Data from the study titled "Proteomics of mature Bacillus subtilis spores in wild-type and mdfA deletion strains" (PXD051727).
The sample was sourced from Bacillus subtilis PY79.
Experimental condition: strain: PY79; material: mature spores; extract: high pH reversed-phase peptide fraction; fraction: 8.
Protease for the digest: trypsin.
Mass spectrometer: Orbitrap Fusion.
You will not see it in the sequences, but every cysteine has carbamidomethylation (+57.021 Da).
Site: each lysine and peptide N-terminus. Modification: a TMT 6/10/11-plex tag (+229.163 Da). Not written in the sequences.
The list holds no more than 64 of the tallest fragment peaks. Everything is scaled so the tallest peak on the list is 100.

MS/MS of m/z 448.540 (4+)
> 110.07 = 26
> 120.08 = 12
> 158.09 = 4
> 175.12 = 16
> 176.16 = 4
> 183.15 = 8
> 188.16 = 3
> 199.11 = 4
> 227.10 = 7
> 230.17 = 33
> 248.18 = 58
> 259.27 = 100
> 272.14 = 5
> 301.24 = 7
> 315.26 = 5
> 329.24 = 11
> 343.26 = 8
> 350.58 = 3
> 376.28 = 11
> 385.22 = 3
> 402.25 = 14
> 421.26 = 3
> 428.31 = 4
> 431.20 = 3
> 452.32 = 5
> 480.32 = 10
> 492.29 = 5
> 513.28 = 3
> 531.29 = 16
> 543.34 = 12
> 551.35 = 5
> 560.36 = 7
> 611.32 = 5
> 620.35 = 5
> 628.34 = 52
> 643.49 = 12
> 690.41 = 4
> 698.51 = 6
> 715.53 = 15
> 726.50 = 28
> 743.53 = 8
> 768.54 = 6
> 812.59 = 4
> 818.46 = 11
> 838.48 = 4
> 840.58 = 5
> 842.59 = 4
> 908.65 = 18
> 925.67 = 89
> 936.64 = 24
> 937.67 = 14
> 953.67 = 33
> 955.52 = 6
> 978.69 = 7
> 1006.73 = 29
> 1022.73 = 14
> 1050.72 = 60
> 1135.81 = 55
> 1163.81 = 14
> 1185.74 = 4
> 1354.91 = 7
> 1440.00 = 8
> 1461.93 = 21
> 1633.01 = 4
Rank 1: RKPLPLPELNR
Conf.: 99%
Chemical formula: C76[13C]8H145N21[15N]2O19 | Calculated mass: 1790.1296 Da | Intensity explained: 51% | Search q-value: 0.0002 | Organism: Bacillus subtilis | Order not fixed by the main ion series: R1-K2, L9-N10
Ions assigned:
ion	m/z
y1-NH3	158.09
y1	175.12
cleaved tag	230.17
y2-NH3	272.14
y3-NH3	385.22
y3	402.25
y4-H2O	513.28
y4	531.29
y5-NH3	611.32
y5	628.34
a2	715.53
b2-NH3	726.50
b2	743.53
a3	812.59
y7	838.48
b3	840.58
a4	925.67
b4-NH3	936.64
b4	953.67
a5	1022.73
b5	1050.72
a6	1135.81
b6	1163.81